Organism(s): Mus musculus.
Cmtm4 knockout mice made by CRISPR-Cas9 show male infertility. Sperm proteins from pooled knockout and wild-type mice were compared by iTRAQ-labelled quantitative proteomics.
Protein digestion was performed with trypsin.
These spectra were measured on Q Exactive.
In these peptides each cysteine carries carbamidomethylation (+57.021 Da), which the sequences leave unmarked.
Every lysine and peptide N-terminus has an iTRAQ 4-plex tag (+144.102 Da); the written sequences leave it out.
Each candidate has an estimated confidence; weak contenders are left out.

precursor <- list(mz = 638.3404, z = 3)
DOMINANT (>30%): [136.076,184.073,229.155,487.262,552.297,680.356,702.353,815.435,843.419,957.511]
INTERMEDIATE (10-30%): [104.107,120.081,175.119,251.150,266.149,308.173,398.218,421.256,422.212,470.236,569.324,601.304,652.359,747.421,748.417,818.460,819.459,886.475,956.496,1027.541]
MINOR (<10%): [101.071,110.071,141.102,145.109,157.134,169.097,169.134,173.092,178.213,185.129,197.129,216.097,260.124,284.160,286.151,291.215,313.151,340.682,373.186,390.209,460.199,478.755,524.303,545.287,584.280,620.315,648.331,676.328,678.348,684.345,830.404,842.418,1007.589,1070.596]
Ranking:
1) YIMQYIAAITNPSQR (confidence 99%)
Mods: only the fixed ones | Elemental formula: C83[13C]3H137N22[15N]O24S | Theoretical neutral mass: 1911.9999 Da | Mass error: -0.3 ppm | Cleavages seen: 13 of 14 | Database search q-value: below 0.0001 | Source protein: Unconventional myosin-Id (Myo1d, Q5SYD0) | Residues: 114-128 | Species: Mus musculus | Precursor neutral mass: 1911.999 Da
Marked peaks:
101.071 → imm. Q
136.076 → imm. Y
145.109 → cleaved tag
157.134 → int. IA-CO
175.119 → y1
185.129 → int. IA
216.097 → int. TN
286.151 → y2-NH3
308.173 → b1
313.151 → int. TNP
373.186 → y3-NH3
390.209 → y3
421.256 → b2
470.236 → y4-NH3
487.262 → y4
524.303 → a3
552.297 → b3
584.280 → y5-NH3
601.304 → y5
652.359 → a4
680.356 → b4
684.345 → y6-H2O
702.353 → y6
815.435 → y7
843.419 → b5
886.475 → y8
956.496 → b6
957.511 → y9
1027.541 → b7
1070.596 → y10